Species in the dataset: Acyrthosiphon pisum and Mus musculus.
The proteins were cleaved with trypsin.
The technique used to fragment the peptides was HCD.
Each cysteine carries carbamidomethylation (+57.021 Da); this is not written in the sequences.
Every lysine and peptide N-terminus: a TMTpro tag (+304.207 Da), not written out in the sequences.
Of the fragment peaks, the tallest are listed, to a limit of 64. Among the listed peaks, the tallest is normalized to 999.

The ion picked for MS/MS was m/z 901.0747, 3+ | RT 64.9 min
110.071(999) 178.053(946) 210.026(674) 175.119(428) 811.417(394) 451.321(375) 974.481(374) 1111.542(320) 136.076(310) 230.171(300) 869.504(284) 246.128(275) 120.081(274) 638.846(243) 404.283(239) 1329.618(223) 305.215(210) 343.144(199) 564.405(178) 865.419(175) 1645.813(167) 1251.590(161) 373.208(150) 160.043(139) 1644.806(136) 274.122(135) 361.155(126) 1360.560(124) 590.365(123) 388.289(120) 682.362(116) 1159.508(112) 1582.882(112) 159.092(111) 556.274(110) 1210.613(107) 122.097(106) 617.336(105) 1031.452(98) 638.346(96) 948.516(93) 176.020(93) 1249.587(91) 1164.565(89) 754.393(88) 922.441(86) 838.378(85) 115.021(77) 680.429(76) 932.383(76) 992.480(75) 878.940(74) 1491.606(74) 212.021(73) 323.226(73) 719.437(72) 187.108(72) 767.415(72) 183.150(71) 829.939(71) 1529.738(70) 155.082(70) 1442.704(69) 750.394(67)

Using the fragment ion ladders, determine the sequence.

The uncharged mass of the precursor at m/z 901.0747 (3+) is 2700.202 Da.

The y series is read from the C-terminus and starts from water plus a proton (19.018):
y1 175.119: +156.101 = R
y 617.336: +442.217 = unidentified residues
y 754.393: +137.057 = H
y 811.417: +57.024 = G
y 974.481: +163.064 = Y
y 1111.542: +137.061 = H
y 1210.613: +99.071 = V
What remains between the final y ion and the whole peptide (MH+)? 1490.60 = unidentified residues

b ladder (N-terminus first), start = proton (1.007):
b1 404.283: +403.276 = V with the terminal +304.21
b2 590.365: +186.082 = W
b3 750.394: +160.029 = C(+57.02)
b4 865.419: +115.025 = D
b5 922.441: +57.022 = G
b 1360.560: +438.119 = unidentified residues
b 1491.606: +131.046 = M

Combined: VWCDG<438.119>MVHYGH<442.217>R. These steps give only the mass of each gap.

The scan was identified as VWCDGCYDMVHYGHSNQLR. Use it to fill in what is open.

C(+57.02)YD weighs 438.121, for the gap of 438.119.
SNQL weighs 442.218, for the gap of 442.217.
Peptide mass: 2700.196 Da (calculated).

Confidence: 0.99
Assigned peaks: 110.071: immonium H; 136.076: immonium Y; 159.092: immonium W; 175.119: y1; 305.215: whole tag; 404.283: b1; 556.274: y9^2; 590.365: b2; 617.336: y5; 750.394: b3; 754.393: y6; 811.417: y7; 865.419: b4; 922.441: b5; 974.481: y8; 1111.542: y9; 1210.613: y10; 1360.560: b8; 1491.606: b9